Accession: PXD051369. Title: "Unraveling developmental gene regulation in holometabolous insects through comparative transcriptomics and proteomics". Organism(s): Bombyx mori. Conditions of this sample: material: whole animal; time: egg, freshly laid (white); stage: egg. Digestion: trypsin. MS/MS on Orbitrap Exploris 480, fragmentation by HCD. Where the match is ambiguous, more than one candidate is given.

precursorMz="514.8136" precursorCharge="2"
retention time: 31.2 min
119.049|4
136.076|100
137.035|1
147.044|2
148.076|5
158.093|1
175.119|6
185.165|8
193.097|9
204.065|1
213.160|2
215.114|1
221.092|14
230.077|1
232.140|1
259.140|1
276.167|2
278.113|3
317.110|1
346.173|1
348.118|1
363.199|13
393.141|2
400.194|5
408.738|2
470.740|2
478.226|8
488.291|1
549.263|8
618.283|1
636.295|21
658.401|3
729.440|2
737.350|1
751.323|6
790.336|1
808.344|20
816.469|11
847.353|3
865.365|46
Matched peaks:
175.119 y1 +R
488.291 y4 +NKA
658.401 y6 +GI
729.440 y7 +A
816.469 y8 +S
408.738 y8++
213.160 b2 +LV
158.093 y1-NH3
185.165 a2
Possible sequences:
1) LVSAGINKAR: 90%
Theoretical neutral mass: 1027.6138 Da | Mass error: -1.1 ppm | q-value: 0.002 | Observed mass: 1027.613 Da | Stretches of unproven order: L1-V2, G5-I6, N7-A9